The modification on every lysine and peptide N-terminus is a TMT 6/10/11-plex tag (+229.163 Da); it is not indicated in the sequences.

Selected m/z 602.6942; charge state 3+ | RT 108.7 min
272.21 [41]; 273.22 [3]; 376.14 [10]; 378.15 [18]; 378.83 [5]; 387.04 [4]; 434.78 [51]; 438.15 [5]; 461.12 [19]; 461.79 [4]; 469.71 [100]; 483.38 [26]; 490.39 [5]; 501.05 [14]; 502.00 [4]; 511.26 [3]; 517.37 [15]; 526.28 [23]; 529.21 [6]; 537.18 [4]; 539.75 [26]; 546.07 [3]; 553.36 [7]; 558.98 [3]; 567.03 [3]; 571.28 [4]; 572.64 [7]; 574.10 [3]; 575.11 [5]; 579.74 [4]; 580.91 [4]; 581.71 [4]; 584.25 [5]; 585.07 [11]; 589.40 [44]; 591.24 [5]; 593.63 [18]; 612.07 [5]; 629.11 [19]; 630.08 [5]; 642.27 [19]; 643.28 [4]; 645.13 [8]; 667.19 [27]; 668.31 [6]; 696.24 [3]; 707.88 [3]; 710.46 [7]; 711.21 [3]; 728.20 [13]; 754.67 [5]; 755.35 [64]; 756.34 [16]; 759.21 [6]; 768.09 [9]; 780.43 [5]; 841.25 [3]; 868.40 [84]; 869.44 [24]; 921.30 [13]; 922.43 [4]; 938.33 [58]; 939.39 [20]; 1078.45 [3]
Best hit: VLEAILPLVQNDPR (99%)
Theoretical neutral mass: 1805.0614 Da | Backbone bonds with an ion: 10 of 13 | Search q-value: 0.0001 | From protein: Rap guanine nucleotide exchange factor 1 (RAPGEF1, Q13905) | Location: 131-144 | Precursor neutral mass: 1805.061 Da | Order not fixed by the main ion series: V1-E3, P13-R14
Peak assignments: 272.21 = y2 +PR, 387.04 = y3 +D, 501.05 = y4 +N, 629.11 = y5 +Q, 728.20 = y6 +V, 841.25 = y7 +L, 938.33 = y8 +P, 469.71 = y8^2+, 526.28 = y9^2+ +L, 571.28 = b3 +VLE, 642.27 = b4 +A, 755.35 = b5 +I, 378.15 = b5^2+, 868.40 = b6 +L, 434.78 = b6^2+, 483.38 = b7^2+ +P, 539.75 = b8^2+ +L, 589.40 = b9^2+ +V, 710.46 = b11^2+ +QN, 768.09 = b12^2+ +D, 711.21 = y6-17, 921.30 = y8-17, 517.37 = y9-18^2+, 461.12 = y8-17^2+ or y8-18^2+, 502.00 = y4 M+1, 630.08 = y5 M+1, 643.28 = b4 M+1, 756.34 = b5 M+1, 869.44 = b6 M+1, 922.43 = y8-17 M+1, 939.39 = y8 M+1

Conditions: The sample was prepared from Homo sapiens. Proteins were digested with trypsin. These are CID spectra acquired on Orbitrap Fusion Lumos. Expect fragment mass errors of up to 0.5 m/z.